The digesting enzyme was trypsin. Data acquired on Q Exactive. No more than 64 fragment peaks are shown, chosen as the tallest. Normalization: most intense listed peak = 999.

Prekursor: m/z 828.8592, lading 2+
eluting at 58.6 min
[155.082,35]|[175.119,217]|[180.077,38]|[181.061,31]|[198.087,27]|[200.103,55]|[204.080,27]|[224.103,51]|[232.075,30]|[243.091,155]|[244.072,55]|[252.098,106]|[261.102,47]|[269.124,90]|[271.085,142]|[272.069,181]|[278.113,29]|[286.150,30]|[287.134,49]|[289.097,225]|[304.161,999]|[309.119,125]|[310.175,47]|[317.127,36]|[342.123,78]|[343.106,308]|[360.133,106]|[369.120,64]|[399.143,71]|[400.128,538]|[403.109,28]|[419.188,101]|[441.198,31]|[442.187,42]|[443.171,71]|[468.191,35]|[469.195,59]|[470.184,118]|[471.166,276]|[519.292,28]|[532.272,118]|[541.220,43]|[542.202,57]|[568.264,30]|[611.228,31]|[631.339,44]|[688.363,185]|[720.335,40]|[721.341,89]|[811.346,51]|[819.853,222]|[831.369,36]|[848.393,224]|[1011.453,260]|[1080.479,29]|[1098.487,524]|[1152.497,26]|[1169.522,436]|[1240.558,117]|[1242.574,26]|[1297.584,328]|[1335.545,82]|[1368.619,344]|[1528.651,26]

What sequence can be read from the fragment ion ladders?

The precursor ion at m/z 828.8592 carries charge 2+, so its neutral mass is 1655.704 Da.

From the C-terminus, the y series, with water plus one proton (19.018) as its origin:
y1 175.119: +156.101 = R
y2 304.161: +129.042 = E
y3 419.188: +115.027 = D
y4 532.272: +113.084 = L/I
y5 631.339: +99.067 = V
y6 688.363: +57.024 = G
y7 848.393: +160.030 = C(+57.02)
y8 1011.453: +163.060 = Y
y9 1098.487: +87.034 = S
y10 1169.522: +71.035 = A
y11 1240.558: +71.036 = A
y12 1297.584: +57.026 = G
y13 1368.619: +71.035 = A
y14 1528.651: +160.032 = C(+57.02)
Gap between the last y ion and the whole peptide (MH+): 128.06 = Q

For the b series, read from the N-terminus and start from a proton (1.007):
b2 289.097: +288.090 = possibly C(+57.02) + Q (order not shown)
b3 360.133: +71.036 = A

Peptide matched to the spectrum: QC[Carbamidomethyl]AGAASYC[Carbamidomethyl]GVLDER, computed mass 1655.703 Da. The ladders do not distinguish L from I.

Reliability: confident, 99%
Fragment ions: 175.119 is y1 | 200.103 is AGA internal | 204.080 is C[Carbamidomethyl]A-CO internal | 232.075 is C[Carbamidomethyl]A internal | 261.102 is a2 | 271.085 is b2-H2O | 272.069 is b2-NH3 | 286.150 is y2-H2O | 287.134 is y2-NH3 | 289.097 is b2 | 304.161 is y2 | 317.127 is C[Carbamidomethyl]GV internal | 342.123 is b3-H2O | 343.106 is b3-NH3 | 360.133 is b3 | 399.143 is b4-H2O | 400.128 is b4-NH3 | 419.188 is y3 | 470.184 is b5-H2O | 471.166 is b5-NH3 | 532.272 is y4 | 541.220 is b6-H2O | 542.202 is b6-NH3 | 631.339 is y5 | 688.363 is y6 | 819.853 is precursor-H2O(2+) | 831.369 is y7-NH3 | 848.393 is y7 | 1011.453 is y8 | 1080.479 is y9-H2O | 1098.487 is y9 | 1152.497 is y10-NH3 | 1169.522 is y10 | 1240.558 is y11 | 1297.584 is y12 | 1335.545 is b13-H2O | 1368.619 is y13 | 1528.651 is y14